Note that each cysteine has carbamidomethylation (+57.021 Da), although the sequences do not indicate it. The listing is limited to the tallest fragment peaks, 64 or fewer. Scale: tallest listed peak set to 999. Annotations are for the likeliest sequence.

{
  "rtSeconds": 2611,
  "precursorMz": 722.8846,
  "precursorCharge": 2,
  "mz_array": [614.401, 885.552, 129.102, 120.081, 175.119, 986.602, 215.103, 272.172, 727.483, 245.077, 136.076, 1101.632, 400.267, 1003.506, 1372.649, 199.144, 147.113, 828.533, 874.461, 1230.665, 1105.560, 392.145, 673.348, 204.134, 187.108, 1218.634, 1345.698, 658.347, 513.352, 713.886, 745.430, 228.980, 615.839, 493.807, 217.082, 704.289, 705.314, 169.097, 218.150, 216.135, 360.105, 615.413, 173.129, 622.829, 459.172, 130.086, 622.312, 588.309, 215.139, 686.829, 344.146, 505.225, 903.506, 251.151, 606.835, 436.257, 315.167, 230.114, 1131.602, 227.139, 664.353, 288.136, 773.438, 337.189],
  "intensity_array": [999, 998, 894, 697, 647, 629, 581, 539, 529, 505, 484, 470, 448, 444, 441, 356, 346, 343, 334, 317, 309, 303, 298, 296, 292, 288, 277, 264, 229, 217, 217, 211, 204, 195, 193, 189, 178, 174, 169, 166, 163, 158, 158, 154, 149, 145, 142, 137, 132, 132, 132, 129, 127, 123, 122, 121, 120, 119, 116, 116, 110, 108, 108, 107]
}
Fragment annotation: y1 175.119, y2 272.172, y3 400.267, y4 513.352, y5 614.401, y6 727.483, y7 828.533, y8 885.552, y9 986.602, y9^2 493.807, y10 1101.632, y11 1230.665, y11^2 615.839, y12 1345.698, y12^2 673.348, b2 215.103, b3 344.146, b4 459.172, y11-H2O^2 606.835, y12-H2O^2 664.353, a2 187.108, precursor-H2O^2 713.886, TI internal 215.139, DT internal 217.082, DE internal 245.077, DED internal 360.105
Best candidate: VDEDTGTITIKPR
Confidence: confident, 99%
Error: -1.6 ppm | Cleavages seen: 12 of 12 | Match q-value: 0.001 | Termini: one end was not made by the enzyme

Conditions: Recorded for this sample: organism: Metallosphaera javensis; material: whole cells; treatment: none (host monoculture). Protease used: trypsin. Instrument: Orbitrap Exploris 480, HCD.